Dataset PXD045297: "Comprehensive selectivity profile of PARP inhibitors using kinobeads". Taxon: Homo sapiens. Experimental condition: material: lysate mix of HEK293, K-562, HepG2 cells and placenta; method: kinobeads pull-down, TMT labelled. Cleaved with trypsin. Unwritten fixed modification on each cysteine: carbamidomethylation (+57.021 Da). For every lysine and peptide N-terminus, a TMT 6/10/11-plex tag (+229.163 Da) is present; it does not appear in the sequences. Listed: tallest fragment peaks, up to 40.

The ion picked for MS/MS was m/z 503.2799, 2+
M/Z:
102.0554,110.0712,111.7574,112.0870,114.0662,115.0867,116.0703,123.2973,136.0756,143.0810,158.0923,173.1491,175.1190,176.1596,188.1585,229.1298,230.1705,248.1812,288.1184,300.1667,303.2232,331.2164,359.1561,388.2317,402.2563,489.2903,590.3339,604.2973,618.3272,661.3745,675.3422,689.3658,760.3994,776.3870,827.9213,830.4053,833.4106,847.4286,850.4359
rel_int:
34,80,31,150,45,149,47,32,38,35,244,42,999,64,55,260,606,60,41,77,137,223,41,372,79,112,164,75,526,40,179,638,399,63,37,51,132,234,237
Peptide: TASEAAAR
Certainty: 99%
Could also be: none close
Elemental formula: C38[13C]4H73N12[15N]O15; Bond coverage: 7 of 7; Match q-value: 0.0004; Protein match: BMP-2-inducible protein kinase (BMP2K, Q9NSY1); Residues: 342-349; Precursor neutral mass: 1004.545 Da; Termini: one end was not made by the enzyme; Order not shown by the fragments: none
Ions assigned: 102.0554 E immonium, 112.0870 R-NH3 immonium, 115.0867 internal AA-CO, 143.0810 internal AA, 158.0923 y1-NH3, 175.1190 y1, 229.1298 y2-NH3, 230.1705 tag ion, 288.1184 internal ASE, 300.1667 y3-NH3, 303.2232 a1, 331.2164 b1, 359.1561 internal ASEA, 388.2317 y4, 402.2563 b2, 489.2903 b3, 590.3339 a4, 604.2973 y6, 618.3272 b4, 661.3745 a5, 675.3422 y7, 689.3658 b5, 760.3994 b6